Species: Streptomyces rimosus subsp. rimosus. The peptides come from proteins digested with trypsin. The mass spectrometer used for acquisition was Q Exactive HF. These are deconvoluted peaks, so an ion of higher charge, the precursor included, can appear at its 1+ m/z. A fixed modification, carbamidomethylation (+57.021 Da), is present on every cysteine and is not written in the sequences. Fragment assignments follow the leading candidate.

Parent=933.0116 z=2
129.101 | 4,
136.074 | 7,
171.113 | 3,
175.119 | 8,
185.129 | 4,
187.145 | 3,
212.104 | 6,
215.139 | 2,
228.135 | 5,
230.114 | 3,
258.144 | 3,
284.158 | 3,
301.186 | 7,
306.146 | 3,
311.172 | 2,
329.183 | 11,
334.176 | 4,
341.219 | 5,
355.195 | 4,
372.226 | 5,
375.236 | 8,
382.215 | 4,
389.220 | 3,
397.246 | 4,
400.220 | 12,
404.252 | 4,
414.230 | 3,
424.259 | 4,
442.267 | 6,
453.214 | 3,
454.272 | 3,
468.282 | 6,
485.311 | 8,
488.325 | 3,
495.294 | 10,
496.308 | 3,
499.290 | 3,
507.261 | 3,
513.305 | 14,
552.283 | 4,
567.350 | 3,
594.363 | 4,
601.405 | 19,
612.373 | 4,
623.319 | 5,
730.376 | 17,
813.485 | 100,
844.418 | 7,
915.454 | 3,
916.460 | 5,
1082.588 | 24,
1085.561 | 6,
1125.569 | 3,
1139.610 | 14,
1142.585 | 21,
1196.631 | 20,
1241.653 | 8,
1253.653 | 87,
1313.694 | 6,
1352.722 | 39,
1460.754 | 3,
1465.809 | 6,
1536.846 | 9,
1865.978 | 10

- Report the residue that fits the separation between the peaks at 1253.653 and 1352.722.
  The separation is 99.069, consistent with valine (V) at residue mass 99.068.

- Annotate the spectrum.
  175.119 → y1 +R
375.236 → y3 +TV
488.325 → y4 +I
601.405 → y5 +L
813.485 → y7 +PD
1082.588 → y10 +PGD
1139.610 → y11 +G
1196.631 → y12 +G
1253.653 → y13 +G
1352.722 → y14 +V
1465.809 → y15 +L
1536.846 → y16 +A
230.114 → b3 +ATG
329.183 → b4 +V
400.220 → b5 +A
513.305 → b6 +L
612.373 → b7 +V
212.104 → b3-H2O
311.172 → b4-H2O
495.294 → b6-H2O
594.363 → b7-H2O
301.186 → a4
372.226 → a5
485.311 → a6
171.113 → int(VA)
185.129 → int(AL)
187.145 → int(IT-CO)
215.139 → int(IT)
228.135 → int(GVA)
258.144 → int(TGV)
341.219 → int(GVAL)

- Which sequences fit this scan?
  ATGVALVGGGPGDPDLITVR 0.99

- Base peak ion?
  Identity of m/z 813.485: y7 - the last 7 residues (PDLITVR), charge 1+.

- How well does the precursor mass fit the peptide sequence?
  The deviation from the calculated m/z of 933.0100 is +1.7 ppm.

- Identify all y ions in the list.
  y1, y3, y4, y5, y7, y10, y11, y12, y13, y14, y15 and y16.

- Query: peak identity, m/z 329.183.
  m/z 329.183 corresponds to b4, i.e. the first 4 residues (ATGV), charge 1+.